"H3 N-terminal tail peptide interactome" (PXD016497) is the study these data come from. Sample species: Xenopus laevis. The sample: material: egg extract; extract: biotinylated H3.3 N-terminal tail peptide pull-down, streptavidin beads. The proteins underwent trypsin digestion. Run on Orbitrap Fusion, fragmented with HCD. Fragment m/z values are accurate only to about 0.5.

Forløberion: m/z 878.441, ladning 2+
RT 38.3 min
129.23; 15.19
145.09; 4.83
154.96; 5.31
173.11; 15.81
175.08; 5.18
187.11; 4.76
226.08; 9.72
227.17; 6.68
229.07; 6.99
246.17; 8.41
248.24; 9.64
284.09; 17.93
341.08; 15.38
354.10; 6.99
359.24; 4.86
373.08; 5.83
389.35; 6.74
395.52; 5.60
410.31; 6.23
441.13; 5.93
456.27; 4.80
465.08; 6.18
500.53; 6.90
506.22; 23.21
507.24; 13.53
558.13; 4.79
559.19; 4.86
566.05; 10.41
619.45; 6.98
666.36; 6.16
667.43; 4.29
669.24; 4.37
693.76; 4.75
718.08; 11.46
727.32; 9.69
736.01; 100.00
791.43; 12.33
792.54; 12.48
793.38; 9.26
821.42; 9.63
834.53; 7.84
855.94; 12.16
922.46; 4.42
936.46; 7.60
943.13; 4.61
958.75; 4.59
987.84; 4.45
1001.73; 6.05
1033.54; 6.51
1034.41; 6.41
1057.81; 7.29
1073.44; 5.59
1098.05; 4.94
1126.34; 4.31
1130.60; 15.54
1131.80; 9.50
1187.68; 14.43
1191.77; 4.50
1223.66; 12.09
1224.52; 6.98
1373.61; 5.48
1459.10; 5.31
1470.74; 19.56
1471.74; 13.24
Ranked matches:
1. TAIPGEGPPSTSLANDTK - probable
Matched intensity: 41%
Protein match: Protein PRRC2B-like isoform X1 (LOC108698868, A0A8J1LH59)
Protein positions: 242-259
Taxon: Xenopus laevis
Measured neutral mass: 1754.867 Da
Order taken from the database: T1-A2, G5-E6, S10-D16, T17-K18
Peak identities: y2 = 248.24; y9 = 936.46; y10 = 1033.54; y11 = 1130.60; y11(2+) = 566.05; y12 = 1187.68; y14 = 1373.61; y15 = 1470.74; y15(2+) = 736.01; y16(2+) = 792.54; b2 = 173.11; y1-18 = 129.23; b2-18 = 154.96; a2 = 145.09; y15 13C = 1471.74